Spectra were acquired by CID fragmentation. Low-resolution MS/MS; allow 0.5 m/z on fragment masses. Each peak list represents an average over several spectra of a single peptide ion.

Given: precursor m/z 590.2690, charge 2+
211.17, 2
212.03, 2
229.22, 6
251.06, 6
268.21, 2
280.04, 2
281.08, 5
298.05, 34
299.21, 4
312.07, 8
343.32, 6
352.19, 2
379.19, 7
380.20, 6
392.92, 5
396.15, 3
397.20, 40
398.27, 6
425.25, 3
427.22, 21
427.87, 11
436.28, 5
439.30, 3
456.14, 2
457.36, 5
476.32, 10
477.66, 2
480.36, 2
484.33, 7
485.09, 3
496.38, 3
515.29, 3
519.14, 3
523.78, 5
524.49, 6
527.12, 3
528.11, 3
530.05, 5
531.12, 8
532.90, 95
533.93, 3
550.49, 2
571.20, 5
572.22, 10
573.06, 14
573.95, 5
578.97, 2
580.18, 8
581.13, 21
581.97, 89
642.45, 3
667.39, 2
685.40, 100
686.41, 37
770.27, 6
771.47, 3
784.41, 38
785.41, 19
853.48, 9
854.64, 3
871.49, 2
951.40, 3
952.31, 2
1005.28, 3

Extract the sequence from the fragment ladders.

Since the precursor at m/z 590.2690 has charge 2+, its neutral mass is 1178.523 Da.

y series from the C-terminal end, starting value H2O + H+ (19.018):
y2 312.07: +293.05 = a gap (could be H + R, in either order)
y3 425.25: +113.18 = L/I
y5 685.40: +260.15 = a gap (could be E + M, or F + L/I, or L/I + M(+15.99), or P + Y, in either order)
y6 784.41: +99.01 = V
y? 951.40: +166.99 = a gap, left open
Spacing between the final y ion and MH+: 228.13 = a gap (could be D + L/I, or E + V, or M + P, or N + N, in either order)

Take a proton (1.007) as the start and read the b series from the N-terminus:
b2 229.22: +228.21 = a gap (could be D + L/I, or E + V, or M + P, or N + N, in either order)
b? 396.15: +166.93 = a gap, left open
b? 1005.28: +609.13 = a gap, left open
Delta (MH+ - H2O - last b): 156.24 = R

Joining the ladders at b 1005.28 and y 312.07: 136.81 = H

From these steps alone: [228.21 Da][166.93 Da]V[260.15 Da]LHR. Any L could be I.

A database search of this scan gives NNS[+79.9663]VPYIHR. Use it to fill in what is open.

NN weighs 228.086, for the gap of 228.21.
S[+79.9663] weighs 166.998, for the gap of 166.93.
PY weighs 260.116, for the gap of 260.15.
The peptide's calculated mass is 1178.523 Da.

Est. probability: 99%
Fragment annotation:
b2-H2O 211.17
b2-NH3 212.03
b2 229.22
b3-H3PO4 298.05
y2 312.07
b3-NH3 379.19
b3 396.15
b4-H3PO4 397.20
b4-H3PO4 13C 398.27
y3 425.25
y7-H3PO4++ 427.22
y7++ 476.32
y4-NH3 571.20
p-H2O++ 581.13
y5-H2O 667.39
y5 685.40
y5 13C 686.41
b7-H3PO4 770.27
y6 784.41
y6 13C 785.41
y7-H3PO4 853.48
y7-H3PO4 13C 854.64
y7 951.40
y7 13C 952.31
b8 1005.28